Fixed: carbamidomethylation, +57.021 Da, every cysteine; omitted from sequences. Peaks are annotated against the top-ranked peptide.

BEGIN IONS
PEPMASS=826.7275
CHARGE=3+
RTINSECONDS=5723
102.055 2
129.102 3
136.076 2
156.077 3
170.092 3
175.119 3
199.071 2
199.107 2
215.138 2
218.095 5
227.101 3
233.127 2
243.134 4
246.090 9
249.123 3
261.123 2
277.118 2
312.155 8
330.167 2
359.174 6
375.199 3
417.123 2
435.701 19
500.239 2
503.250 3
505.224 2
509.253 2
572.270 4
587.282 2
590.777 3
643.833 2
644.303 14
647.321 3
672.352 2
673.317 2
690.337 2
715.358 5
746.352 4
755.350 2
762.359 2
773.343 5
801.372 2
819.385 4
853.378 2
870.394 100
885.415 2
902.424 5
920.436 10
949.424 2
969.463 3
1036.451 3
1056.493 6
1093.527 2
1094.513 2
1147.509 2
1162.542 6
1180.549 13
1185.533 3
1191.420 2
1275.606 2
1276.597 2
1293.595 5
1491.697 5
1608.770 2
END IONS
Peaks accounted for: a1 (102.055) | imm(Y) (136.076) | y1 (175.119) | int. TP (199.107) | int. IE-CO (215.138) | int. PE (227.101) | int. PY-CO (233.127) | int. IE (243.134) | a2 (249.123) | int. PY (261.123) | b2 (277.118) | int. LES-H2O (312.155) | int. LES (330.167) | y3 (375.199) | y8++ (435.701) | b9-H2O++ (500.239) | int. PYLE (503.250) | b9++ (509.253) | y5 (587.282) | b10++ (590.777) | y6 (644.303) | b11++ (647.321) | b6-NH3 (673.317) | b6 (690.337) | b13-H2O++ (746.352) | b13++ (755.350) | y7 (773.343) | b7-H2O (801.372) | b7 (819.385) | y8-NH3 (853.378) | y8 (870.394) | b8-H2O (902.424) | b8 (920.436) | y9 (969.463) | y10 (1056.493) | b10-H2O (1162.542) | b10 (1180.549) | y11 (1185.533) | b11-H2O (1275.606) | b11-NH3 (1276.597) | b13-H2O (1491.697) | b14 (1608.770)
Proposed sequence: EFGDKIETPYLESVPEGPDAER
ID confidence: 99%
Mods: none
Molecular formula: C109H164N26O40
Monoisotopic mass: 2477.1598 Da
Error: +0.3 ppm
Cleavages seen: 15 of 21
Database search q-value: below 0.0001
Observed mass: 2477.161 Da
Likely also present: NMIEQSSM(ox)PIFMAH (2+, m/z 826.37): y1 (156.077) | b2 (246.090) | b3 (359.174) | y4 (505.224) | y6 (715.358) | y8 (949.424) | y9 (1036.451) | b10 (1147.509)

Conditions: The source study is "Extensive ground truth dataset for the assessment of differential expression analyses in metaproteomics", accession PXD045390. Digestion: trypsin. Acquisition: HCD on Orbitrap Exploris 480.